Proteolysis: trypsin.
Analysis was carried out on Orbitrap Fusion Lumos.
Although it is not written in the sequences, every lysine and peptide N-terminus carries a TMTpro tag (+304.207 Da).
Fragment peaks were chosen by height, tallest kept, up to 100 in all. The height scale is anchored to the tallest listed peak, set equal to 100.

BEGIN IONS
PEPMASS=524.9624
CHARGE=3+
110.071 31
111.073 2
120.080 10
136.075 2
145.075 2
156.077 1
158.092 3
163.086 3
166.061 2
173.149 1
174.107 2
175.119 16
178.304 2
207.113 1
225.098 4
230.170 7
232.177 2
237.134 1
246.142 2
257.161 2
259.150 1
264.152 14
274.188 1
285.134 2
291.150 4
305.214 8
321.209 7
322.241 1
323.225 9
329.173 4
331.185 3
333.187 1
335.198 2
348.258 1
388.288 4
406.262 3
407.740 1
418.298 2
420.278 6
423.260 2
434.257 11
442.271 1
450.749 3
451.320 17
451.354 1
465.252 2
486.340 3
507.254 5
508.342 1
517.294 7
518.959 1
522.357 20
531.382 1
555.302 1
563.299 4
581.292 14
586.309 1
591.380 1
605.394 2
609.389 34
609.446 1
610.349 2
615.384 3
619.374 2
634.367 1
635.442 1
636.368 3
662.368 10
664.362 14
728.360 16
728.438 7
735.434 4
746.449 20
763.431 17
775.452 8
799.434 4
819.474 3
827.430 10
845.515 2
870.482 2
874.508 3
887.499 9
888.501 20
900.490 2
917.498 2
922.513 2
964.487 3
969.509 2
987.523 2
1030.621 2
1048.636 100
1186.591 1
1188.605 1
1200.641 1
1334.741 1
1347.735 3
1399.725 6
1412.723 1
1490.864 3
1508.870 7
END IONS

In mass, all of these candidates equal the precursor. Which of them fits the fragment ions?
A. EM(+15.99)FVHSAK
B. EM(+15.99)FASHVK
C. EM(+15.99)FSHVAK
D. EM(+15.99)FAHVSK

Option A. b and y ion matches: 11 for A, 6 for B, 7 for C and 6 for D.

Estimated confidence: confident
Fragment matches:
mz,ion
110.071,immonium H
120.080,immonium F
305.214,tag ion
406.262,a1
423.260,y5(2+)
434.257,b1
451.320,y1
517.294,b2-64
518.959,prec-18(3+)
522.357,y2
581.292,b2
591.380,y3-18
609.389,y3
664.362,b3-64
728.360,b3
728.438,y4-18
746.449,y4
763.431,b4-64
799.434,a4
827.430,b4
845.515,y5
900.490,b5-64
964.487,b5
987.523,b6-64